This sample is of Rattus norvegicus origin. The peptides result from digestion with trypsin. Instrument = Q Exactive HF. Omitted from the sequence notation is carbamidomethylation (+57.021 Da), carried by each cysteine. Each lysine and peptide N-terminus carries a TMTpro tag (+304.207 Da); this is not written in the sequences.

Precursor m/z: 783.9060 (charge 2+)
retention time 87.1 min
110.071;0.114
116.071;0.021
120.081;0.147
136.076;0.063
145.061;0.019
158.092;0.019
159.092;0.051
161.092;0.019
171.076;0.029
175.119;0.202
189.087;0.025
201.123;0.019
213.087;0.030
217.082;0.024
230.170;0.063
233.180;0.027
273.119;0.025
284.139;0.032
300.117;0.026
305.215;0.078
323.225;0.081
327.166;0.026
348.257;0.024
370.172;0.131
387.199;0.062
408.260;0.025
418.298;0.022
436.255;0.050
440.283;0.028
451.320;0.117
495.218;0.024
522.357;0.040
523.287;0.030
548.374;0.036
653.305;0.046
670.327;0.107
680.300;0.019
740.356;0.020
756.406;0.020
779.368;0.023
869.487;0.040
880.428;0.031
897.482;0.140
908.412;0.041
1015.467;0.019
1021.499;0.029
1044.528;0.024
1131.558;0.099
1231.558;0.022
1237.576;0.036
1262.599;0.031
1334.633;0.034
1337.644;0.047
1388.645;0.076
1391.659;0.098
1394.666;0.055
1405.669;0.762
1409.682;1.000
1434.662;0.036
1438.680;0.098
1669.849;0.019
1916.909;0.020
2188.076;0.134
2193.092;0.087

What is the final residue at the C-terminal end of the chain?
That is arginine (R).

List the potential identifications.
MSFNLPWPDR (near certain)

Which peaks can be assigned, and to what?
120.081  imm. F
158.092  y1-NH3
159.092  imm. W
175.119  y1
273.119  y2-NH3
305.215  cleaved tag
370.172  y3-NH3
387.199  y3
408.260  a1
436.255  b1
523.287  b2
653.305  y5-NH3
670.327  y5
869.487  a5
880.428  y7-NH3
897.482  b5
1044.528  y8
1131.558  y9

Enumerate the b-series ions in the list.
b1, b2 and b5.

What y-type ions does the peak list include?
y1, y3, y5, y8 and y9.